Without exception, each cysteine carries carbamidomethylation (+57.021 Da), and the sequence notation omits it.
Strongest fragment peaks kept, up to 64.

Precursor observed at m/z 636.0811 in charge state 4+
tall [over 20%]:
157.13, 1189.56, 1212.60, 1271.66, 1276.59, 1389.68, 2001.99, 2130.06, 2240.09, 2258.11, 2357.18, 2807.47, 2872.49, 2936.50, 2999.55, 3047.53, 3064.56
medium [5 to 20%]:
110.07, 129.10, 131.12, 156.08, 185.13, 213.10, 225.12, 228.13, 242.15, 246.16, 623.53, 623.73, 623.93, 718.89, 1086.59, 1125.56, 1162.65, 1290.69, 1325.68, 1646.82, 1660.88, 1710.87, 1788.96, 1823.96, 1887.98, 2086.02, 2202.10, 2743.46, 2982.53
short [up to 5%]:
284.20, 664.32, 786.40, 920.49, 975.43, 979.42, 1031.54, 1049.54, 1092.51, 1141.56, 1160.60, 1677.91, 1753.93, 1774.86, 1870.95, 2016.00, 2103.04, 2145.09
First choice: ALVQQMEQLRQKLGPHAGDVEGH (strong, 90%)
Chemical formula: C108H177N35O34S
Bonds covered: 8 of 22
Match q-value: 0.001
Source protein: Apolipoprotein A-IV (APOA4, P06727)
Location: 317-339
Taxon: Homo sapiens
Measured neutral mass: 2540.295 Da
Residues the ladder does not order: A1-L2, E7-L13, G14-E21
Fragment annotation: 156.08 -> y1+, 213.10 -> y2+, 975.43 -> y10+, 1870.95 -> y17+, 2001.99 -> y18+, 2130.06 -> y19+, 2258.11 -> y20+, 2357.18 -> y21+, 786.40 -> y21+++, 185.13 -> b2+, 284.20 -> b3+, 2240.09 -> y20-H2O+, 718.89 -> b12-NH3++, 157.13 -> a2+, 110.07 -> imm H

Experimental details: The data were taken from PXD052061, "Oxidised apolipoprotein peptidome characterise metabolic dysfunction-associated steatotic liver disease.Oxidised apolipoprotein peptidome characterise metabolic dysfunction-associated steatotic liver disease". Source species: Homo sapiens. No protease was used to prepare these peptides. The spectra were recorded on Q Exactive.